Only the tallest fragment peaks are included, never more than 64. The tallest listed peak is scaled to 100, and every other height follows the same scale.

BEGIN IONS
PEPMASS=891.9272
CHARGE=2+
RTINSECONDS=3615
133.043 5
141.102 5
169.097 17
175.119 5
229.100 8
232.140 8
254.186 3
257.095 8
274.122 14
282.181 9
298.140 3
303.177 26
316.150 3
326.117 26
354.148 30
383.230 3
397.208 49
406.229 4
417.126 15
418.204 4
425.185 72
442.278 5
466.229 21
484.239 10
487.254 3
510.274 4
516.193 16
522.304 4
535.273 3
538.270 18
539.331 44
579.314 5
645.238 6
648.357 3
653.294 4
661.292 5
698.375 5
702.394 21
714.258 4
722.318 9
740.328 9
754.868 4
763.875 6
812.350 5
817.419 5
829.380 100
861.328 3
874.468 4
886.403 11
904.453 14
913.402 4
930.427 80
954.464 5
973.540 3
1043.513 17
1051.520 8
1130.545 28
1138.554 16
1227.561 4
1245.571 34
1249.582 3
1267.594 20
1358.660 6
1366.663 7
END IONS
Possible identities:
#1 C[+39.9949]IPALDSITPANEDQR (0.40)
Neutral mass: 1781.840 Da
Peak annotations:
175.119: y1
303.177: y2
418.204: y3
661.292: y5
829.380: y7
930.427: y8
1043.513: y9
1130.545: y10
1245.571: y11
1358.660: y12
763.875: y14^2+
257.095: b2
354.148: b3
425.185: b4
538.270: b5
653.294: b6
740.328: b7
954.464: b9
1051.520: b10
812.350: y7-NH3
913.402: y8-NH3
1227.561: y11-H2O
754.868: y14-H2O^2+
722.318: b7-H2O
229.100: a2
510.274: a5
141.102: int PA-CO
169.097: int PA
282.181: int IPA
298.140: int LDS-H2O
316.150: int LDS
383.230: int ITPA
397.208: int PALD
484.239: int PALDS

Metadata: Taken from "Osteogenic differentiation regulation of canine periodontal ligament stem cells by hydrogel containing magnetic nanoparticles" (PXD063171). Taxonomy: Canis lupus lupus. Recorded for this sample: material: periodontal ligament stem cells. The protease here was trypsin. Data acquired on Q Exactive.